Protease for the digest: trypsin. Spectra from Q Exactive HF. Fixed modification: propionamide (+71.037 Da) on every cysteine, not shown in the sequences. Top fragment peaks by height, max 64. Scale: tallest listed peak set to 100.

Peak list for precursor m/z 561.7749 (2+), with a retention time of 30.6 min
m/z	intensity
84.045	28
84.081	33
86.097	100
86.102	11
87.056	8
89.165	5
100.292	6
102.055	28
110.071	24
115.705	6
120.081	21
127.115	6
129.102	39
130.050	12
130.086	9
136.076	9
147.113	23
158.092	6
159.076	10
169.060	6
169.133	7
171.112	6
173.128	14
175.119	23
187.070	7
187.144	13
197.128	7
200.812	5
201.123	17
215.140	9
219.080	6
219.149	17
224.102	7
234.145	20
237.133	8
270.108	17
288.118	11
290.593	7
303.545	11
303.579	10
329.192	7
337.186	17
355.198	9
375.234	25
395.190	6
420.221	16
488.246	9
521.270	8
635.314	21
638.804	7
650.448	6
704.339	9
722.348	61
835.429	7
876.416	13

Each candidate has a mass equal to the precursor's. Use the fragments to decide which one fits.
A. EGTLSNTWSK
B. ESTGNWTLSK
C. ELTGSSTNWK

EGTLSNTWSK, listed as A.

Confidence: confident
Marked peaks:
  147.113 y1 +K
  234.145 y2 +S
  420.221 y3 +W
  521.270 y4 +T
  635.314 y5 +N
  722.348 y6 +S
  835.429 y7 +L
  187.070 b2 +EG
  288.118 b3 +T
  129.102 y1-H2O
  130.086 y1-NH3
  704.339 y6-H2O
  488.246 y9-H2O++
  169.060 b2-H2O
  270.108 b3-H2O
  102.055 a1
  159.076 a2
  173.128 int(LS-CO)
  187.144 int(TL-CO)
  197.128 int(TL-H2O)
  201.123 int(LS)
  215.140 int(TL)
  84.045 imm(E-H2O)
  84.081 imm(K-NH3)
  86.097 imm(L/I)
  87.056 imm(N)